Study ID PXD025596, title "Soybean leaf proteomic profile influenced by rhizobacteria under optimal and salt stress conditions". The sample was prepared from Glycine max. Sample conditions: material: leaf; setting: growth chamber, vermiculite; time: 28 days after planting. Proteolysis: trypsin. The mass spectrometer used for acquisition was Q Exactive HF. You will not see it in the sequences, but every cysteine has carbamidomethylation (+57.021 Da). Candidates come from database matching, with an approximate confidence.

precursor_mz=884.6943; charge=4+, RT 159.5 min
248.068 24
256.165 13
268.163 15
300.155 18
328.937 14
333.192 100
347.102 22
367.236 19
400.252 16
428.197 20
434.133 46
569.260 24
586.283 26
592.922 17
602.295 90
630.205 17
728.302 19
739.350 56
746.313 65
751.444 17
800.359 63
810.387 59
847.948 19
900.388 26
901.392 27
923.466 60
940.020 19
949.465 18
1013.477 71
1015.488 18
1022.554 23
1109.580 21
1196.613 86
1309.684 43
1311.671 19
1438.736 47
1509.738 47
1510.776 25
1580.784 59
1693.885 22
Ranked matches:
1. TAVENACPGIVSCADILALAAEISSVLAHGPDWK - 90%
Precursor error: -0.2 ppm; Share of listed intensity explained: 78%; Bond coverage: 16 of 33; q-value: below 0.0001; Source protein: Peroxidase (LOC106796332, A0A0R4J5E9); Residues: 117-150; Organism: Glycine max; Measured neutral mass: 3534.748 Da; Residues whose order the peaks leave open: T1-A6, P8-G9, V11-A18, G30-D32, W33-K34
Annotation: {"y2": 333.192, "y5": 602.295, "y11": 1196.613, "b10": 1013.477, "b7": 746.313, "y8": 923.466, "y7": 810.387, "y15": 1580.784, "y6": 739.350, "y13": 1438.736, "internal SCAD": 434.133, "y12": 1309.684, "b9 isotope": 901.392, "b9": 900.388, "b6": 586.283, "b6-NH3": 569.260, "internal SC": 248.068, "y9": 1022.554, "y16": 1693.885, "internal CAD": 347.102, "y10": 1109.580, "internal CPGI": 428.197, "b7-H2O": 728.302, "internal PGIV": 367.236, "internal AVE": 300.155, "internal PGI": 268.163, "internal ALA": 256.165}